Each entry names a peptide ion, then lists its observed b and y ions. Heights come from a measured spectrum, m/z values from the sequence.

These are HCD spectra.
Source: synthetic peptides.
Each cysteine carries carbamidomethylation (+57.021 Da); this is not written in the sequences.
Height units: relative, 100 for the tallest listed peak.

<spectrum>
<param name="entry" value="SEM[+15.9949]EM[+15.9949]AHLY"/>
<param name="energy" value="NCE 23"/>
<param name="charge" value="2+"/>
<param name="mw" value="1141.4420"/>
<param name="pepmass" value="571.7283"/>
<masses>463.691 926.375 217.082 779.339 481.191 650.297 503.261 182.081 432.224 364.117 528.212 295.165 424.649 848.291 493.160 640.195 961.375 711.232</masses>
<heights>100.0 94.7 55.1 50.8 25.9 23.1 19.3 14.5 12.7 12.4 11.9 11.7 11.6 11.4 8.8 7.8 7.5 3.5</heights>
<assignment>"y7++" "y7" "b2" "y6" "b8++" "y5" "y4" "y1" "y3" "b3" "y8++" "y2" "b7++" "b7" "b4" "b5" "b8" "b6"</assignment>
</spectrum>

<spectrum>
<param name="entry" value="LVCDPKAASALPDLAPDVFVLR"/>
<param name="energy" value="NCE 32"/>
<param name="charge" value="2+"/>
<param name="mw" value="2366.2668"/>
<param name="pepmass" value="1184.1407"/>
<masses>1241.689 633.408 1029.609 845.488 784.402 1512.842 1127.599 940.536 1354.773 916.525 175.119 1583.879 488.217 855.439 1425.810 1126.593 213.160 1654.916 1013.508 373.190 534.340 1144.636 387.271 942.471 288.203 713.365 1338.672</masses>
<heights>100.0 40.6 32.8 27.1 20.4 18.7 18.0 17.4 16.1 15.4 15.1 15.1 13.0 12.9 12.9 12.7 12.3 9.4 9.0 6.9 6.6 4.7 4.7 4.5 4.3 4.2 2.8</heights>
<assignment>"y11" "y5" "y9" "y7" "b7" "y14" "y21++" "y18++" "y12" "y8" "y1" "y15" "b4" "b8" "y13" "b11" "b2" "y16" "b10" "b3" "y4" "y10" "y3" "b9" "y2" "b6" "b13"</assignment>
</spectrum>

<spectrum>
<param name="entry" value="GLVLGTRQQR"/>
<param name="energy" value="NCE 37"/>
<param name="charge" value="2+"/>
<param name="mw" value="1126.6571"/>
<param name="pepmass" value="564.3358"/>
<masses>270.181 171.113 175.119 479.283 429.749 431.236 745.406 953.553 858.490 373.207 303.178 697.436 535.825 825.494 383.265 344.696 957.559 541.334 688.385 587.337 440.287</masses>
<heights>100.0 88.8 61.3 21.3 18.3 17.2 14.9 14.9 11.4 11.0 8.9 8.1 7.5 6.1 3.5 3.3 2.9 2.8 2.1 2.0 1.4</heights>
<assignment>"b3" "b2" "y1" "y8++" "y7++" "y3" "y6" "b9" "y7" "y6++" "y2" "b7" "y9++" "b8" "b4" "y5++" "y8" "b6" "y5" "y4" "b5"</assignment>
</spectrum>

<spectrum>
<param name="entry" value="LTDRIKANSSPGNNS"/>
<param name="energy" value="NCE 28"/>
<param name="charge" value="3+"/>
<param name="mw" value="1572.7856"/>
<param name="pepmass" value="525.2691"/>
<masses>677.857 543.799 620.836 734.879 106.050 220.093 599.351 500.283 215.139 456.767 592.325 488.210 1086.590 486.267 399.745 727.446 364.227 798.483 334.136 912.526 330.166</masses>
<heights>100.0 71.5 52.1 28.9 19.8 17.5 10.1 8.0 7.5 4.7 4.2 4.1 4.0 3.9 3.7 2.8 1.9 1.6 1.5 1.4 0.7</heights>
<assignment>"b13++" "b10++" "b12++" "b14++" "y1" "y2" "b5" "b9++" "b2" "b8++" "b11++" "y5" "b10" "b4" "b7++" "b6" "b6++" "b7" "y3" "b8" "b3"</assignment>
</spectrum>

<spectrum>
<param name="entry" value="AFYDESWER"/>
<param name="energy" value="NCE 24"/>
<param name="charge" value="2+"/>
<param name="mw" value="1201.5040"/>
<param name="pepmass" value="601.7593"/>
<masses>984.406 821.342 219.113 492.707 706.315 577.273 566.241 490.241 175.119 382.176 304.162 1131.474 497.203 626.246 713.278</masses>
<heights>100.0 43.7 41.0 24.9 18.4 15.8 9.9 5.8 4.9 4.8 3.9 2.9 2.7 1.7 0.6</heights>
<assignment>"y7" "y6" "b2" "y7++" "y5" "y4" "y8++" "y3" "y1" "b3" "y2" "y8" "b4" "b5" "b6"</assignment>
</spectrum>

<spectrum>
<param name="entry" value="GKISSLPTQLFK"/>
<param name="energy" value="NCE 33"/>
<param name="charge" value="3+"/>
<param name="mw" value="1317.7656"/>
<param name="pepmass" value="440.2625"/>
<masses>733.424 367.216 636.372 473.272 294.181 186.124 147.113 407.265 586.356 535.324 299.208 386.240 912.515</masses>
<heights>100.0 78.2 67.0 66.6 55.8 54.5 38.9 32.6 25.0 24.9 22.7 11.5 1.2</heights>
<assignment>"y6" "y6++" "y5" "b5" "y2" "b2" "y1" "y3" "b6" "y4" "b3" "b4" "b9"</assignment>
</spectrum>

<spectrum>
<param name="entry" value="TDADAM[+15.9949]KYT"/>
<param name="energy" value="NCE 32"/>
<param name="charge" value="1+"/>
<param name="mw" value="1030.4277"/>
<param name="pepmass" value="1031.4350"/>
<masses>474.183 411.224 912.377 403.146 621.218 815.360 558.259 749.313 217.082 288.119 629.296</masses>
<heights>100.0 93.4 72.1 59.9 50.9 32.6 27.6 26.2 24.6 18.4 17.2</heights>
<assignment>"b5" "y3" "b8" "b4" "b6" "y7" "y4" "b7" "b2" "b3" "y5"</assignment>
</spectrum>

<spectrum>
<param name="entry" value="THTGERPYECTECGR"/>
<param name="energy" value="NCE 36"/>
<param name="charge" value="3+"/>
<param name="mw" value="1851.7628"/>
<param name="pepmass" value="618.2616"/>
<masses>807.835 239.114 757.312 1171.451 782.292 392.171 911.335 622.261 175.119 521.214 664.280 586.229 340.162 728.801</masses>
<heights>100.0 60.7 35.9 21.7 8.3 7.3 6.4 5.9 5.3 4.5 3.7 3.7 3.7 3.1</heights>
<assignment>"y13++" "b2" "y12++" "y9" "y6" "y3" "y7" "y5" "y1" "y4" "y10++" "y9++" "b3" "y11++"</assignment>
</spectrum>